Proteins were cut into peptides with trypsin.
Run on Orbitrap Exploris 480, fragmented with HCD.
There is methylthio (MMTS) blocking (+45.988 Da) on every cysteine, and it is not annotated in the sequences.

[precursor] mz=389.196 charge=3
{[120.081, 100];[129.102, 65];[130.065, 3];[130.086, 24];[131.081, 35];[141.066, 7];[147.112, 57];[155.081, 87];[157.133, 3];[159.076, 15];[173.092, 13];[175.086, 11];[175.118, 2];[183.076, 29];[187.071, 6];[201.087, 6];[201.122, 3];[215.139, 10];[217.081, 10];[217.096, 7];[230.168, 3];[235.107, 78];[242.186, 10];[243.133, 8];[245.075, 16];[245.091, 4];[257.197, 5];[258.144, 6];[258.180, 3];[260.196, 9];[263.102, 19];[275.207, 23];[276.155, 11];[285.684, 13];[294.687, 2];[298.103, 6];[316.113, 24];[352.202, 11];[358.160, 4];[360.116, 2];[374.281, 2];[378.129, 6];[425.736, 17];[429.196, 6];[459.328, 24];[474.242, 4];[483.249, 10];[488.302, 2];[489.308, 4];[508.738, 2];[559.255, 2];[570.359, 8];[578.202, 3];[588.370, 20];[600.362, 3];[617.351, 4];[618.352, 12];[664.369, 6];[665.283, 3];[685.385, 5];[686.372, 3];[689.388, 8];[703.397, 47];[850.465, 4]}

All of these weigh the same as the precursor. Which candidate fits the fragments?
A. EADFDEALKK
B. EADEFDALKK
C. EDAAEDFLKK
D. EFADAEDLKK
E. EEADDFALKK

(A)
The counts of b and y ions that match are 13 for A, 9 for B, 6 for C, 4 for D and 4 for E.

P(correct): 99%
Annotation: 147.112 [y1 +K]; 275.207 [y2 +K]; 459.328 [y4 +AL]; 230.168 [y4(2+)]; 588.370 [y5 +E]; 294.687 [y5(2+)]; 703.397 [y6 +D]; 352.202 [y6(2+)]; 850.465 [y7 +F]; 425.736 [y7(2+)]; 483.249 [y8(2+) +D]; 201.087 [b2 +EA]; 316.113 [b3 +D]; 129.102 [y1-H2O]; 130.086 [y1-NH3]; 257.197 [y2-H2O]; 258.180 [y2-NH3]; 570.359 [y5-H2O]; 285.684 [y5-H2O(2+)]; 685.385 [y6-H2O]; 686.372 [y6-NH3]; 474.242 [y8-H2O(2+)]; 183.076 [b2-H2O]; 298.103 [b3-H2O]; 173.092 [a2]; 159.076 [int. AD-CO]; 187.071 [int. AD]; 217.081 [int. DE-CO]; 235.107 [int. DF-CO]; 242.186 [int. LK]; 245.075 [int. DE]; 263.102 [int. DF]; 378.129 [int. DFD]; 429.196 [int. DEAL]; 120.081 [imm F]